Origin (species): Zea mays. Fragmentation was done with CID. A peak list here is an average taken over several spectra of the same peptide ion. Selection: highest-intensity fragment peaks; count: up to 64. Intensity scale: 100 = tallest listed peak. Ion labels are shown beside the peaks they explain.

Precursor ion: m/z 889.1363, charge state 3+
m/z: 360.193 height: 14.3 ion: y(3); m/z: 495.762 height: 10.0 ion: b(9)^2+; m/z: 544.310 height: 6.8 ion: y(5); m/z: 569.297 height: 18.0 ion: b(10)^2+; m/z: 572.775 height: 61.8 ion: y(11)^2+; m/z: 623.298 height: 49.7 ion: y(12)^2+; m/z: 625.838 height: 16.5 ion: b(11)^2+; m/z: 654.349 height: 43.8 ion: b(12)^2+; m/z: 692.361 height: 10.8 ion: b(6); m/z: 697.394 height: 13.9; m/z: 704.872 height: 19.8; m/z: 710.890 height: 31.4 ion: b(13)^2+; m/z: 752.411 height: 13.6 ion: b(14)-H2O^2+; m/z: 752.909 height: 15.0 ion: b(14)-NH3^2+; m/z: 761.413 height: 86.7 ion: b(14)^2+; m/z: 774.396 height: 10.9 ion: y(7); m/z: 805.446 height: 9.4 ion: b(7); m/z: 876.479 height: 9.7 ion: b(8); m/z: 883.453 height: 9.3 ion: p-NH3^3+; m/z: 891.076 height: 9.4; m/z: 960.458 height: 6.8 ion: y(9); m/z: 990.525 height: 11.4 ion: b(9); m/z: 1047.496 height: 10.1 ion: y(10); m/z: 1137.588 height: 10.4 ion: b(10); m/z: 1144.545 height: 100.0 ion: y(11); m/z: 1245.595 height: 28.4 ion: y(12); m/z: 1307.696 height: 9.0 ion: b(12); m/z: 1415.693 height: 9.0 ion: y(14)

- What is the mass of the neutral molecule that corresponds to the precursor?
  That works out to 2664.387 Da: (m/z − 1.00728) × 3.

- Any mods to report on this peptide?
  No modification to report.

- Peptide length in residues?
  25 residues.

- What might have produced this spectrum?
  IQHLAEIANFLGITPSADTEAIQGR
Certainty: confident

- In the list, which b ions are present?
  b6, b7, b8, b9, b10, b11, b12, b13 and b14.